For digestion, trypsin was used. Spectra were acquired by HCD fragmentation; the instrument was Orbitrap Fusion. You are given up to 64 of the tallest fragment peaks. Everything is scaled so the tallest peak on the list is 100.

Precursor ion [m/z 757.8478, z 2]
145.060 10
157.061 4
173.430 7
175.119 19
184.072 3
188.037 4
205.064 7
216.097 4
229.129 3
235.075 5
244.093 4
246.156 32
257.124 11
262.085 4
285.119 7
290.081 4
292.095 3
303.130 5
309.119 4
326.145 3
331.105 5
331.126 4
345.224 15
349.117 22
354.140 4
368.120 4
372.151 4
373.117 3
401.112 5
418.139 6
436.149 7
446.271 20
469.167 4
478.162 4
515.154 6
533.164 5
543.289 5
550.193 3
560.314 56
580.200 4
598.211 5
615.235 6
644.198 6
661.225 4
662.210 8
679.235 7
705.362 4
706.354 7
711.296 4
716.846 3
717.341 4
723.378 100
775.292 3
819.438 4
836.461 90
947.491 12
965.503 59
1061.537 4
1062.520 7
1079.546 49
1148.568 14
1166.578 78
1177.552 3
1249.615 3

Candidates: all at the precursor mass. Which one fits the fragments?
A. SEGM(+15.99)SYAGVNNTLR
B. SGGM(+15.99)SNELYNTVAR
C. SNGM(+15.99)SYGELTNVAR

Chosen: B (SGGM(+15.99)SNELYNTVAR).

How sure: 99%
Labelled peaks: 145.060 = b2 | 175.119 = y1 | 184.072 = b3-H2O | 205.064 = internal GM(+15.99) | 216.097 = internal NT | 229.129 = y2-NH3 | 235.075 = internal M(+15.99)S | 244.093 = internal NE | 246.156 = y2 | 262.085 = internal GGM(+15.99) | 285.119 = b4-CH4SO | 292.095 = internal GM(+15.99)S | 331.105 = b4-H2O | 331.126 = internal SNE | 345.224 = y3 | 349.117 = b4 | 372.151 = b5-CH4SO | 418.139 = b5-H2O | 436.149 = b5 | 446.271 = y4 | 478.162 = internal M(+15.99)SNE | 533.164 = b6-NH3 | 543.289 = y5-NH3 | 550.193 = b6 | 560.314 = y5 | 615.235 = b7-CH4SO | 661.225 = b7-H2O | 662.210 = b7-NH3 | 679.235 = b7 | 705.362 = y6-H2O | 706.354 = y6-NH3 | 723.378 = y6 | 775.292 = b8-NH3 | 819.438 = y7-NH3 | 836.461 = y7 | 947.491 = y8-H2O | 965.503 = y8 | 1061.537 = y9-H2O | 1062.520 = y9-NH3 | 1079.546 = y9 | 1148.568 = y10-H2O | 1166.578 = y10 | 1249.615 = y11-CH4SO